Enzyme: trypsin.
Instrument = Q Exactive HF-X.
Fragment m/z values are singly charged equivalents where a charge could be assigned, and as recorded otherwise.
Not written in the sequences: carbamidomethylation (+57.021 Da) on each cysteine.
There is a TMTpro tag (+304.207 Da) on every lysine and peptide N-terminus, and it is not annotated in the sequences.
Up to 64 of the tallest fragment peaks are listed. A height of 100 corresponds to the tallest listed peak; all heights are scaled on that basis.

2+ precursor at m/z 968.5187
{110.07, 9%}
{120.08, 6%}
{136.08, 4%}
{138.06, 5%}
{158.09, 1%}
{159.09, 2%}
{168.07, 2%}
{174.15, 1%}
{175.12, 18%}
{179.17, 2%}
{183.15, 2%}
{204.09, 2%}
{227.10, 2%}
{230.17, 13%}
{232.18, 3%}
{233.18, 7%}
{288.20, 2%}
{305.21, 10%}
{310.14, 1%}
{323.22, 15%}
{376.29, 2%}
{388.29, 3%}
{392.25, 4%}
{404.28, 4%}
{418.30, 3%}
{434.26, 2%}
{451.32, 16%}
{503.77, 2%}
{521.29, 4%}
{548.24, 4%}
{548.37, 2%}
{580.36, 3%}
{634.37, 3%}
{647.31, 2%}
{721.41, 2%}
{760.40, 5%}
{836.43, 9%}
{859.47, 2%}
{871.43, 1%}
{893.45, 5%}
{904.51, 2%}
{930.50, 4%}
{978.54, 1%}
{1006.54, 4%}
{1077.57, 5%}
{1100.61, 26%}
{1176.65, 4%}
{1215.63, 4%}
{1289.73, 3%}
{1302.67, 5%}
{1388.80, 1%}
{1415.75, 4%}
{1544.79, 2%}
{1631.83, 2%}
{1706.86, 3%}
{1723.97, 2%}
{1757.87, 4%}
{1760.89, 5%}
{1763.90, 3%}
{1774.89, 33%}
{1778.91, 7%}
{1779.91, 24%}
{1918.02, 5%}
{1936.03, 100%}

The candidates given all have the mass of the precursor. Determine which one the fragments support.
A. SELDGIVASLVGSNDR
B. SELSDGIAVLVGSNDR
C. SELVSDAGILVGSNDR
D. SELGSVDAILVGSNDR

Selected: B, SELSDGIAVLVGSNDR. Matched ions (b and y): 13 for A, 22 for B, 15 for C and 13 for D.

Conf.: high, 99%
Matched peaks:
175.12  y1
548.24  y5
647.31  y6
760.40  y7
859.47  y8
930.50  y9
1100.61  y11
1215.63  y12
1302.67  y13
1415.75  y14
1544.79  y15
392.25  b1
521.29  b2
634.37  b3
721.41  b4
836.43  b5
893.45  b6
1006.54  b7
1077.57  b8
1176.65  b9
1289.73  b10
1388.80  b11
158.09  y1-NH3
978.54  a7
1936.03  precursor
305.21  tag ion